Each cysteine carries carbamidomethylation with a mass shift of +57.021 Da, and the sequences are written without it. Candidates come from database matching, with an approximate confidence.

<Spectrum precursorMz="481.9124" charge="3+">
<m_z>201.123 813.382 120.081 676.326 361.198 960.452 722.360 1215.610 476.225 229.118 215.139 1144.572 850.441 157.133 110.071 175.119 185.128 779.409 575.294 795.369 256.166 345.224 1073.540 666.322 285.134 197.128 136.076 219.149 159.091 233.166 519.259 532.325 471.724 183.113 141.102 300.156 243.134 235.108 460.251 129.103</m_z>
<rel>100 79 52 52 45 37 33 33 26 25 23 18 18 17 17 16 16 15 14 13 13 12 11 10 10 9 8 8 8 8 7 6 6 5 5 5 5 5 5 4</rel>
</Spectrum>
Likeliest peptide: DLAALFHSEDVAR (confident)
Modifications: none
Share of listed intensity explained: 71%
Stretches of unproven order: D1-L2, S8-E9, V11-A12
Annotation:
ion	m/z
imm. H	110.071
imm. F	120.081
int. LA-CO	157.133
y1	175.119
int. LA	185.128
a2	201.123
b2	229.118
int. LAA	256.166
int. FH	285.134
b3	300.156
y3	345.224
y4	460.251
y8-H2O++	471.724
y6	676.326
prec++	722.360
y7-H2O	795.369
y7	813.382
y8	960.452
y9	1073.540
y10	1144.572
y11	1215.610

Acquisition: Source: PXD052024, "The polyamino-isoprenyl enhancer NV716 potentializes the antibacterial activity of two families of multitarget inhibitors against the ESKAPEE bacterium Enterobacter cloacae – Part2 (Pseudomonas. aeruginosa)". The sample derives from Pseudomonas aeruginosa BWHPSA046. Recorded for this sample: strain: PAO1; material: total cell lysate; extract: streptavidin enrichment of desthiobiotin-clicked proteins. The digest was prepared with trypsin. The peptides were measured on Q Exactive Plus. Charge deconvolution was applied to those fragments whose charge was readable.